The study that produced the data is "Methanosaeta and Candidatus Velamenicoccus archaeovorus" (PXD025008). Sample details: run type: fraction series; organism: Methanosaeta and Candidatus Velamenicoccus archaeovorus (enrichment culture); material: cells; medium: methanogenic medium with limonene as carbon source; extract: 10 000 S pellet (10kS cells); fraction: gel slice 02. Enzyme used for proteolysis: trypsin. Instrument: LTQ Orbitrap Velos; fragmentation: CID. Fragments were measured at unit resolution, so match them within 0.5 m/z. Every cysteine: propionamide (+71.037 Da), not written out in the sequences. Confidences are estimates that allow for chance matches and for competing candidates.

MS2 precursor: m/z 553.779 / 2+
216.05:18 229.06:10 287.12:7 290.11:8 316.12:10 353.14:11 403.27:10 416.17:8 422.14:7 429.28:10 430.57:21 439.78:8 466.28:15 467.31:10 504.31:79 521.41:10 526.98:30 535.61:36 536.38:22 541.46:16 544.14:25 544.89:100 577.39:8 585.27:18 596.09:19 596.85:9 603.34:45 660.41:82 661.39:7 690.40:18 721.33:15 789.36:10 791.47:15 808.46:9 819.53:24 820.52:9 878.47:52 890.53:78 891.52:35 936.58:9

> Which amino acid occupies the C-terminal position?
R (arginine).

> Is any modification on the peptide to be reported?
None.

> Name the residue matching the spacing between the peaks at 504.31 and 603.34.
Spacing 99.03 -> valine (V), residue mass 99.07.

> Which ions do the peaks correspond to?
{"229.06": "b2", "290.11": "y2", "316.12": "b3", "403.27": "y3", "429.28": "b4-H2O", "439.78": "y8++", "504.31": "y4", "544.89": "precursor-H2O++", "585.27": "b6-H2O", "603.34": "y5", "660.41": "y6", "661.39": "y6 isotope", "791.47": "y7", "878.47": "y8"}

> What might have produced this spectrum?
* LDSMGVTIDR, probability 99%